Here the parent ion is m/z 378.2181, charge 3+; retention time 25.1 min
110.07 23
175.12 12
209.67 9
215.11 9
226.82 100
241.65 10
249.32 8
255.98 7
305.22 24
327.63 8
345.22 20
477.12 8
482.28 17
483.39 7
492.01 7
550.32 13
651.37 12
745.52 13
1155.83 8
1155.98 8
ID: [TMTpro]-SGTTHIGR
Probability: 98%
Mods: a TMTpro tag on the N-terminus
Calculated mass: 1131.6321 Da
Precursor error: +0.3 ppm
Bonds covered: 4 of 7
Measured neutral mass: 1131.632 Da
Order not shown by the fragments: S1-T3, I6-G7
Explained peaks:
y_1: 175.12
y_3: 345.22
y_4: 482.28
y_4(2+): 241.65
b_3: 550.32
b_4: 651.37
y_2-NH3: 215.11
immonium H: 110.07
tag ion: 305.22

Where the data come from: The sample was digested using trypsin. Analysis was carried out on Orbitrap Fusion Lumos.